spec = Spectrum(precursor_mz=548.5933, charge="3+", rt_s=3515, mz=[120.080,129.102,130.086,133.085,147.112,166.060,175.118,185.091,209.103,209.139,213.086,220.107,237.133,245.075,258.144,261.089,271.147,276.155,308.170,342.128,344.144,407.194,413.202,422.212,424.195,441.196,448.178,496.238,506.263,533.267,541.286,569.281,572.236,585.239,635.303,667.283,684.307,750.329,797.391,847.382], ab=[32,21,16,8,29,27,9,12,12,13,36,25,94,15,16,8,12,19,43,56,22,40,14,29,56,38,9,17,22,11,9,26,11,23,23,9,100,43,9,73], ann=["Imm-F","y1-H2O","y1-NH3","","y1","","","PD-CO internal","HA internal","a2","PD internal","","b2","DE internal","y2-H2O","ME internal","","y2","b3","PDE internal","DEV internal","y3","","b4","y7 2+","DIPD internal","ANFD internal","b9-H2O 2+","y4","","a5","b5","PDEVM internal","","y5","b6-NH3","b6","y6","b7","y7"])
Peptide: VHANFDIPDEVMEK [0.99]
Modifications: none
Formula: C72H110N18O24S
Calculated mass: 1642.7661 Da
Precursor mass error: -4.9 ppm
Matched intensity: 88%
Taxon: Nitrospira moscoviensis
Order not fixed by the main ion series: V1-H2

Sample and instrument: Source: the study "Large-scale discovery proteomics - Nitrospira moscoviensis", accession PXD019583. Species: Nitrospira moscoviensis. Recorded for this sample: run type: fraction series; strain: M-1; genome: NZ_CP011801.1; material: cells; medium: NOB mineral salts medium with nitrite; setting: membrane bioreactor, steady state; extract: soluble protein fraction, high pH reversed-phase fractionated; fraction: high pH fraction 3. The enzyme used for digestion was trypsin. Mass spectrometer: Q Exactive.